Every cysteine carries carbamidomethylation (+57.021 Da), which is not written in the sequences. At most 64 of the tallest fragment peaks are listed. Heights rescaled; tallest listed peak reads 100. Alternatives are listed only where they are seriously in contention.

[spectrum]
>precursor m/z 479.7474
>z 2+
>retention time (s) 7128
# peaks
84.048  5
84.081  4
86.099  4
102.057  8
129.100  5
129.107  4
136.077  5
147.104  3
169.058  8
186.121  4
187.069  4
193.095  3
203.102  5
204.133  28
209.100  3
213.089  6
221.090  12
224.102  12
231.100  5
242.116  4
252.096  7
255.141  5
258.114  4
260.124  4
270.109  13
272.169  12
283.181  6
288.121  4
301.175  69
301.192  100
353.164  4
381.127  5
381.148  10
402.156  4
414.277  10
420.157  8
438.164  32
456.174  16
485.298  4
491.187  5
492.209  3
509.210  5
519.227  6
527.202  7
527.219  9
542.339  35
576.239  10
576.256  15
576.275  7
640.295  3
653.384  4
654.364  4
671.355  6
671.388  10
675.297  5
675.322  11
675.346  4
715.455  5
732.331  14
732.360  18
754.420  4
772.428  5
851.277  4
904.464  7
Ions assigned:
84.048	immonium E-H2O
84.081	immonium K-NH3
86.099	immonium L/I
102.057	a1
129.107	y1-H2O
169.058	b2-H2O
187.069	b2
203.102	internal-TE-CO
204.133	y2
213.089	internal-TE-H2O
231.100	internal-TE
258.114	internal-EGA
260.124	a3
270.109	b3-H2O
283.181	y3-H2O
288.121	b3
301.192	y3
414.277	y4
456.174	b5-H2O
485.298	y5
527.202	b6-H2O
542.339	y6
640.295	b7-H2O
653.384	y7-H2O
654.364	y7-NH3
671.388	y7
754.420	y8-H2O
772.428	y8
Rank 1: EGTEGALPGK
Match probability: 99%
Modifications: none | Precursor mass error: +3.7 ppm | Matched intensity: 48% | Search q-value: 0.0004 | Neutral mass: 957.480 Da

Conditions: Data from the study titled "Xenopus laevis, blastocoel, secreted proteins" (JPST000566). The specimen is from Xenopus laevis. Protease for the digest: trypsin.